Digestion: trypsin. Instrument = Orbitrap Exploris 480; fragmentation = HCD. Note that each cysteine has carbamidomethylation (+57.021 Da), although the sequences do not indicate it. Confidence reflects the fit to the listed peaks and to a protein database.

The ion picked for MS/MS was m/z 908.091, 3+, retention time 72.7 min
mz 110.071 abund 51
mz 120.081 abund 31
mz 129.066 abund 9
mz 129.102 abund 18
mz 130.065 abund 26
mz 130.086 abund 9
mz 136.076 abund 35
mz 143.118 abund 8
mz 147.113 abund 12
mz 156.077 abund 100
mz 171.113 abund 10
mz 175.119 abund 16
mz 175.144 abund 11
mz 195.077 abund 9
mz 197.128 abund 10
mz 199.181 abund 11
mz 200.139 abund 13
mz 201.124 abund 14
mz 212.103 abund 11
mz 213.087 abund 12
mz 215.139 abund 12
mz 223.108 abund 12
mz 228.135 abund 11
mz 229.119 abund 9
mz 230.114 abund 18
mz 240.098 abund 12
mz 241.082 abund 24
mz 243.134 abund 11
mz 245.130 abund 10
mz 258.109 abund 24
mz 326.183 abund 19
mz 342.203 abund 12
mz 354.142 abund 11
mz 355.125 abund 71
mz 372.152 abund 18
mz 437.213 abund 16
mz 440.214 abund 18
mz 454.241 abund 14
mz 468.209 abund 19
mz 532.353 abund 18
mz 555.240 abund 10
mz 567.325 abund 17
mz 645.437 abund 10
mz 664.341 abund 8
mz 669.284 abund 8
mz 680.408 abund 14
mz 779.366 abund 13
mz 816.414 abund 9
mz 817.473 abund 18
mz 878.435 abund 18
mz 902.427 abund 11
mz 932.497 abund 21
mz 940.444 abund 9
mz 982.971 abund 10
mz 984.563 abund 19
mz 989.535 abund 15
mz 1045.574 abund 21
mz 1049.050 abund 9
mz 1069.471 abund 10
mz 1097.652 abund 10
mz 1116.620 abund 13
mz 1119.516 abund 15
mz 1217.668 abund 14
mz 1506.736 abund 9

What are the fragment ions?
110.071 immonium H, 143.118 int(GI-CO), 156.077 y1, 171.113 int(GI), 200.139 int(NL-CO), 201.124 int(LS), 215.139 int(LE-CO), 228.135 int(NL), 229.119 int(LD), 230.114 a2, 240.098 b2-H2O, 241.082 b2-NH3, 243.134 int(LE), 258.109 b2, 326.183 y3, 354.142 b3-H2O, 355.125 b3-NH3, 372.152 b3, 437.213 y4-NH3, 454.241 y4, 468.209 b4-NH3, 555.240 b5-NH3, 567.325 y5, 669.284 b6-H2O, 680.408 y6, 817.473 y7, 902.427 precursor-NH3^3+, 932.497 y8, 940.444 b9-H2O, 982.971 y17^2+, 1045.574 y9, 1069.471 b10-H2O, 1116.620 y10, 1119.516 y20^2+, 1217.668 y11, 1506.736 y13

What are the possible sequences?
QENLSDASLEECETALDHLIQGIH
Conf.: very strong
Close rivals: none

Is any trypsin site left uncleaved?
The peptide contains none.

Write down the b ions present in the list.
b2 and b3.

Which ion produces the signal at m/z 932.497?
Peak m/z 932.497 -> y8: the last 8 residues (DHLIQGIH), charge 1+.

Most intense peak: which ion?
The ion at m/z 156.077 is y1, corresponding to the last residue (H), charge 1+.